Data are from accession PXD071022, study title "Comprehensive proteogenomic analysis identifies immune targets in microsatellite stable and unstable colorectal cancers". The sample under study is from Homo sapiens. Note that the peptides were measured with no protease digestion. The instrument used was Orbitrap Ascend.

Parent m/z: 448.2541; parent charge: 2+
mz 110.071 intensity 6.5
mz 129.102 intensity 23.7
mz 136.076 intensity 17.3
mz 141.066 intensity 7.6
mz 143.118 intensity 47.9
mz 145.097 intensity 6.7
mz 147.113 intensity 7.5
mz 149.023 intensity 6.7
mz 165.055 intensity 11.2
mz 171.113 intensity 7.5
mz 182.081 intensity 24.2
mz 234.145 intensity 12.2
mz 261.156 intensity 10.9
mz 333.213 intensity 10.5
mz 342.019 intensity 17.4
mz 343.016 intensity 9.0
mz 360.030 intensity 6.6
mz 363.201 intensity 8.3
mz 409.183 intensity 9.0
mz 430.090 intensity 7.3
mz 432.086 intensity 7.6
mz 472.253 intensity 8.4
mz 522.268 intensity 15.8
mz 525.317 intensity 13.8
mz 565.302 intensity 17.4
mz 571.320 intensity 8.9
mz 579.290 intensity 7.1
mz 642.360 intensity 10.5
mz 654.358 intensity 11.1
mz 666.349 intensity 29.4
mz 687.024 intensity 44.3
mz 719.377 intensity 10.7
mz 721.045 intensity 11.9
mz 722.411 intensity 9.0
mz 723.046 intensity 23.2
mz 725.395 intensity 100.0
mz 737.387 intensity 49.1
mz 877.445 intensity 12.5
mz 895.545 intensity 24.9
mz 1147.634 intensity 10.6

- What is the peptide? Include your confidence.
  AVAEAHLGK [near certain, 99%]

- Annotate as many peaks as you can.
  725.395 is y7, 143.118 is a2, 129.102 is y1-H2O, 525.317 is y5, 654.358 is y6, 409.183 is internal-AEAH, 363.201 is y7 2+, 171.113 is b2, 147.113 is y1, 579.290 is b6, 110.071 is imm(H)

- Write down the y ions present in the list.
  y1, y5, y6 and y7.

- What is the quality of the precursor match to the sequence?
  +1.5 ppm, based on a calculated m/z of 448.2534.

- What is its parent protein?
  Adenosylhomocysteinase (AHCY, P23526), residues 393 to 401.

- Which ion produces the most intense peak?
  That's y7 at m/z 725.395, in other words the last 7 residues (AEAHLGK), charge 1+.